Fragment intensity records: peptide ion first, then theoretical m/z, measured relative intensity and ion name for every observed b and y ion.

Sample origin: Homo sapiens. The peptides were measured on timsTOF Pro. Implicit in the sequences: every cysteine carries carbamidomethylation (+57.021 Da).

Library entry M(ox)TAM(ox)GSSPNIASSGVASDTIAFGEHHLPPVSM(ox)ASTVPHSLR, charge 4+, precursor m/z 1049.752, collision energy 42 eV
(249.090,100) "b2",
(320.127,99) "b3",
(467.163,61) "b4",
(524.184,39) "b5",
(609.347,45) "y5",
(611.216,56) "b6",
(698.248,35) "b7",
(699.364,60) "y13 2+",
(708.415,43) "y6",
(747.890,58) "y14 2+",
(795.301,46) "b8",
(804.432,26) "y15 2+",
(809.463,37) "y7",
(896.495,10) "y8",
(909.344,20) "b9",
(1022.428,24) "b10",
(1034.523,21) "y19 2+",
(1093.465,44) "b11",
(1108.057,56) "y20 2+",
(1114.567,33) "y10",
(1201.599,25) "y11",
(1250.642,41) "y23 2+",
(1308.155,23) "y24 2+",
(1351.613,54) "b27 2+",
(1351.671,23) "y25 2+",
(1387.190,65) "y26 2+",
(1498.200,51) "b30 2+"

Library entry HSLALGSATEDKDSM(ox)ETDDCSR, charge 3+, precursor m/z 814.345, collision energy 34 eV
(225.098,63) "b2",
(409.219,57) "b4",
(422.182,67) "y3",
(522.303,29) "b5",
(605.807,27) "b12 2+",
(652.236,13) "y5",
(663.320,61) "b13 2+",
(666.357,66) "b7",
(680.261,69) "y11 2+",
(753.283,76) "y6",
(780.354,92) "b15 2+",
(888.338,100) "y15 2+",
(960.365,54) "y17 2+",
(967.484,30) "b10",
(1016.907,58) "y18 2+",
(1108.968,12) "y20 2+",
(1116.393,55) "y9"

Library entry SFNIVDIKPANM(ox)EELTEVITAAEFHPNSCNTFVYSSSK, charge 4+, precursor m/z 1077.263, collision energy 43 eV
(349.151,100) "b3",
(462.235,16) "b4",
(561.303,53) "b5",
(670.341,27) "y6",
(673.842,43) "b12 2+",
(676.330,23) "b6",
(789.414,39) "b7",
(909.951,36) "b16 2+",
(974.472,15) "b17 2+",
(987.936,45) "y17 2+",
(1023.455,19) "y18 2+",
(1073.979,38) "y19 2+",
(1130.521,8) "y20 2+",
(1131.072,37) "b20 2+",
(1180.055,22) "y21 2+",
(1279.562,17) "y11",
(1295.100,32) "y23 2+"

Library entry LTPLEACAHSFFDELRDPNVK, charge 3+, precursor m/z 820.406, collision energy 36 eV
(215.139,29) "b2",
(246.181,22) "y2",
(312.192,13) "b3",
(421.248,22) "y7 2+",
(425.276,28) "b4",
(457.277,100) "y4",
(485.769,42) "y8 2+",
(554.318,6) "b5",
(572.304,21) "y5",
(614.295,16) "b11 2+",
(625.356,24) "b6",
(690.351,29) "y11 2+",
(728.405,10) "y6",
(733.867,5) "y12 2+",
(745.343,28) "b13 2+",
(785.386,5) "b7",
(802.397,31) "y13 2+",
(837.915,31) "y14 2+",
(841.489,30) "y7",
(866.406,31) "b15 2+",
(917.931,41) "y15 2+",
(953.449,58) "y16 2+",
(970.532,6) "y8",
(993.482,23) "b9",
(1001.970,6) "b17 2+",
(1017.971,34) "y17 2+",
(1050.496,23) "b18 2+",
(1074.513,30) "y18 2+",
(1123.039,70) "y19 2+",
(1157.052,24) "b20 2+",
(1173.563,13) "y20 2+",
(1232.627,16) "y10",
(1379.695,26) "y11",
(1466.727,19) "y12"

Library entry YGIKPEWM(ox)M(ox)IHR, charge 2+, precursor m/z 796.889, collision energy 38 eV
(221.092,33) "b2",
(334.176,67) "b3",
(425.262,35) "y3",
(462.271,24) "b4",
(559.324,100) "b5",
(572.297,58) "y4",
(688.366,62) "b6",
(719.333,76) "y5",
(874.446,39) "b7",
(905.412,15) "y6",
(1034.455,91) "y7",
(1131.507,86) "y8",
(1259.602,64) "y9"

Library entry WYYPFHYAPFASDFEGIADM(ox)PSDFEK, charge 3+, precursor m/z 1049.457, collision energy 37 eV
(276.155,19) "y2",
(350.150,12) "b2",
(423.224,26) "y3",
(492.703,9) "y8 2+",
(513.213,10) "b3",
(528.221,35) "y9 2+",
(529.232,8) "b7 2+",
(538.251,13) "y4",
(584.763,12) "y10 2+",
(610.266,9) "b4",
(613.274,15) "y11 2+",
(613.277,34) "b9 2+",
(625.283,3) "y5",
(677.795,24) "y12 2+",
(686.811,22) "b10 2+",
(722.330,48) "b11 2+",
(722.336,100) "y6",
(751.329,28) "y13 2+",
(823.359,28) "b13 2+",
(852.359,7) "y15 2+",
(869.371,16) "y7",
(887.877,15) "y16 2+",
(894.393,15) "b6",
(896.893,19) "b14 2+",
(961.412,22) "y17 2+",
(961.415,35) "b15 2+",
(984.398,21) "y8",
(989.925,19) "b16 2+",
(1009.938,18) "y18 2+",
(1045.457,19) "y19 2+",
(1046.467,30) "b17 2+",
(1055.435,31) "y9",
(1057.457,8) "b7",
(1081.986,12) "b18 2+",
(1128.494,18) "b8",
(1139.500,17) "b19 2+",
(1168.519,20) "y10",
(1213.017,15) "b20 2+",
(1225.541,10) "y11",
(1225.547,12) "b9",
(1261.544,14) "b21 2+",
(1317.578,3) "y23 2+",
(1354.583,19) "y12",
(1362.573,8) "b23 2+",
(1372.615,9) "b10",
(1500.629,16) "b25 2+"

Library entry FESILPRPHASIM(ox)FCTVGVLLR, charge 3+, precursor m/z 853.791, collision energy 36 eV
(277.118,26) "b2",
(288.203,81) "y2",
(364.150,82) "b3",
(401.287,52) "y3",
(477.234,64) "b4",
(500.355,29) "y4",
(539.296,49) "b9 2+",
(557.377,78) "y5",
(574.814,79) "b10 2+",
(590.318,75) "b5",
(618.330,36) "b11 2+",
(656.445,48) "y6",
(662.859,85) "y11 2+",
(674.872,100) "b12 2+",
(741.894,65) "y13 2+",
(748.390,45) "b13 2+",
(757.493,61) "y7",
(810.423,47) "y14 2+",
(821.924,25) "b14 2+",
(843.472,31) "b7",
(901.939,72) "b15 2+",
(917.524,54) "y8",
(937.000,52) "y16 2+",
(952.463,54) "b16 2+",
(985.527,94) "y17 2+",
(1001.997,56) "b17 2+",
(1042.069,60) "y18 2+",
(1064.592,11) "y9",
(1077.584,16) "b9",
(1098.611,12) "y19 2+",
(1136.584,33) "b20 2+",
(1142.127,66) "y20 2+",
(1148.621,27) "b10",
(1211.628,35) "y10",
(1348.737,12) "b12",
(1411.744,55) "y12"

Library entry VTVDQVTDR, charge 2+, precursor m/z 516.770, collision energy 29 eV
(290.146,21) "y2",
(391.194,11) "y3",
(490.262,45) "y4",
(543.277,17) "b5",
(618.321,50) "y5",
(642.346,9) "b6",
(733.348,100) "y6",
(832.416,91) "y7",
(858.420,9) "b8",
(933.464,60) "y8"

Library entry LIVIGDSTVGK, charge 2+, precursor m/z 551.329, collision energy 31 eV
(227.175,16) "b2",
(303.203,50) "y3",
(326.244,33) "b3",
(404.250,24) "y4",
(491.282,29) "y5",
(606.309,14) "y6",
(663.331,94) "y7",
(776.415,39) "y8",
(875.483,100) "y9",
(988.567,29) "y10"

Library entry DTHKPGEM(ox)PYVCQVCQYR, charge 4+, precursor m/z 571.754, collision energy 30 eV
(313.639,22) "y4 2+",
(338.182,31) "y2",
(354.141,16) "b3",
(466.241,42) "y3",
(482.236,4) "b4",
(505.224,22) "b9 2+",
(586.756,39) "b10 2+",
(626.271,100) "y4",
(636.290,34) "b11 2+",
(636.310,13) "b6",
(686.810,29) "y10 2+",
(716.305,31) "b12 2+",
(725.340,18) "y5",
(765.353,8) "b7",
(853.398,12) "y6",
(912.388,12) "b8",
(1009.441,14) "b9",
(1013.429,9) "y7"

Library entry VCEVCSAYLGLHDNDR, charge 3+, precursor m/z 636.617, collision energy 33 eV
(260.106,17) "b2",
(260.112,22) "y4 2+",
(328.641,26) "y5 2+",
(389.149,48) "b3",
(404.189,32) "y3",
(413.694,22) "y7 2+",
(470.236,20) "y8 2+",
(488.217,7) "b4",
(519.216,67) "y4",
(551.767,53) "y9 2+",
(587.286,34) "y10 2+",
(630.802,26) "y11 2+",
(648.248,17) "b5",
(656.275,50) "y5",
(710.817,100) "y12 2+",
(760.352,15) "y13 2+",
(769.359,24) "y6",
(824.873,25) "y14 2+",
(826.380,25) "y7",
(904.888,21) "y15 2+",
(939.464,32) "y8",
(1102.528,26) "y9",
(1173.565,19) "y10",
(1260.597,7) "y11",
(1420.627,21) "y12"

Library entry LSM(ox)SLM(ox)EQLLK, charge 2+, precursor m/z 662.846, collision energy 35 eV
(260.197,43) "y2",
(348.159,86) "b3",
(373.281,55) "y3",
(435.191,100) "b4",
(548.275,27) "b5",
(630.382,53) "y5",
(777.417,65) "y6",
(890.502,15) "y7",
(952.411,26) "b8",
(977.534,15) "y8",
(1065.495,30) "b9",
(1124.569,18) "y9"